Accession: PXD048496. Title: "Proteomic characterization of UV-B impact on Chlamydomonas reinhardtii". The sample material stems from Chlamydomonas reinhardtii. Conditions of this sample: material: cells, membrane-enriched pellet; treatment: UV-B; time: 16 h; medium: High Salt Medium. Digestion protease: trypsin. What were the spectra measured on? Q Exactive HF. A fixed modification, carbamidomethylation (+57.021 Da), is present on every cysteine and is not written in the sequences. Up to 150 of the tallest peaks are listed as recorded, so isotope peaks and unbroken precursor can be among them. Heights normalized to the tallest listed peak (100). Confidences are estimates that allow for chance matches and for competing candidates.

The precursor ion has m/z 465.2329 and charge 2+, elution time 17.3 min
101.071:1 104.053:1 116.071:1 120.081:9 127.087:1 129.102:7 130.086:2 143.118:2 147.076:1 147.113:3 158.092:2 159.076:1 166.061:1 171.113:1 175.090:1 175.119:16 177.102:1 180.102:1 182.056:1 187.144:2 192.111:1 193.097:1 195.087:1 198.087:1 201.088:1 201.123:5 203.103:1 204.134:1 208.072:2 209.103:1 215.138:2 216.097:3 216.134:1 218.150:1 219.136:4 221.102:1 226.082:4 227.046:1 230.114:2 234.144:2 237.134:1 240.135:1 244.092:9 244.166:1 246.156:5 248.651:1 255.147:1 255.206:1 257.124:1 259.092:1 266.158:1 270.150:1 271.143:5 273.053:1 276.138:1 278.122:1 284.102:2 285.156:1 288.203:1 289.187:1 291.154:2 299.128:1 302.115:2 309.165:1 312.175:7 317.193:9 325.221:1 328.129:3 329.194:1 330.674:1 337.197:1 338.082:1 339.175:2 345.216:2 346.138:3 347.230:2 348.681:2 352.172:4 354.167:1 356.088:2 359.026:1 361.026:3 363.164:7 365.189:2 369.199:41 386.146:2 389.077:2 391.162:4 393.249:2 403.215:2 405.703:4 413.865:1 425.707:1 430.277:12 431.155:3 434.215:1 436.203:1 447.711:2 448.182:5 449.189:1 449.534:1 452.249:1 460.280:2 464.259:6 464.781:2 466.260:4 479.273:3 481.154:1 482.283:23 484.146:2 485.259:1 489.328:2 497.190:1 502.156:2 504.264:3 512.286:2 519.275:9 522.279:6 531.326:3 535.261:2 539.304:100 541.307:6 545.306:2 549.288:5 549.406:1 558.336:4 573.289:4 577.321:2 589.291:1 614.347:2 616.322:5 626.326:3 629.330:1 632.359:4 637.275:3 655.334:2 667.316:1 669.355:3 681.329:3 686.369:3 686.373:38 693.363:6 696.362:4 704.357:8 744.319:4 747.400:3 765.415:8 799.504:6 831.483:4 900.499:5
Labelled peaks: {"175.119": "y1 +R", "312.175": "y2 +H", "369.199": "y3 +G", "482.283": "y4 +I", "539.304": "y5 +G", "686.373": "y6 +F", "244.092": "b2 +[+27.9949]-TN", "391.162": "b3 +F", "448.182": "b4 +G", "158.092": "y1-NH3", "352.172": "y3-NH3", "522.279": "y5-NH3", "226.082": "b2-H2O", "431.155": "b4-NH3", "216.097": "a2", "363.164": "a3", "143.118": "int(GI-CO)", "171.113": "int(GI)", "195.087": "int(GH)", "120.081": "imm. F", "449.189": "b4 iso1"}
Match: [+27.9949]-TNFGIGHR
ID confidence: highly likely, 90%
Calculated mass: 928.4515 Da
Mass error: -0.3 ppm
Explained intensity: 49%
Cleavages seen: 6 of 7
From protein: Photosystem I P700 chlorophyll a apoprotein A2 (psaB, P09144)
Precursor neutral mass: 928.451 Da